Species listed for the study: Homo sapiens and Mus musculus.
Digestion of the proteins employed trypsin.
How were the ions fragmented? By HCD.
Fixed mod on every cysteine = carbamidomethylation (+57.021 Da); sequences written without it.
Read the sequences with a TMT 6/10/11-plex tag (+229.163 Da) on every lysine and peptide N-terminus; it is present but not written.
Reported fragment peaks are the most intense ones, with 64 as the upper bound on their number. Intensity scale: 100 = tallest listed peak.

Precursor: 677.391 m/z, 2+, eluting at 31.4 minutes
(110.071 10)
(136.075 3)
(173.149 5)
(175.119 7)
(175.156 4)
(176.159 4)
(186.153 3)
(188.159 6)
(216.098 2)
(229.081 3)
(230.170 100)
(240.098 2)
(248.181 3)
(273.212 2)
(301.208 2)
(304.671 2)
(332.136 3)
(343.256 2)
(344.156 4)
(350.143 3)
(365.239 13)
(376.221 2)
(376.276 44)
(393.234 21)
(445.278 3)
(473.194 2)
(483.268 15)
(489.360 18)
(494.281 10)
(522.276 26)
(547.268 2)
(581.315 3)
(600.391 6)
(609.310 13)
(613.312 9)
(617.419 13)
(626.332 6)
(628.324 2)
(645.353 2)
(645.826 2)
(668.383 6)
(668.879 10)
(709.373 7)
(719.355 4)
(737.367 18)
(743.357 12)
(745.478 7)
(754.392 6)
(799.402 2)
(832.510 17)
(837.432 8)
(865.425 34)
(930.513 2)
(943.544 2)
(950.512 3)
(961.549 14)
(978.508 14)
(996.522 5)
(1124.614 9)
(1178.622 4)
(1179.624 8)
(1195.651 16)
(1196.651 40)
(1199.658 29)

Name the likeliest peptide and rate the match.
YESQQIK
Est. probability: 0.99

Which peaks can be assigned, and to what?
Imm-Y 136.075 | internal SQ 216.098 | cleaved tag 230.170 | internal SQQ 344.156 | a1 365.239 | y1 376.276 | b1 393.234 | y2 489.360 | a2 494.281 | b2 522.276 | a3 581.315 | y3-17 600.391 | b3 609.310 | y3 617.419 | precursor-18^2 668.383 | precursor-17^2 668.879 | a4 709.373 | b4-18 719.355 | b4 737.367 | y4 745.478 | y5 832.510 | a5 837.432 | b5 865.425 | y6-18 943.544 | a6 950.512 | y6 961.549 | b6 978.508

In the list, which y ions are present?
y1, y2, y3, y4, y5 and y6.

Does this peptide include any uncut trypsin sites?
No missed cleavages.

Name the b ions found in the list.
b1, b2, b3, b4, b5 and b6.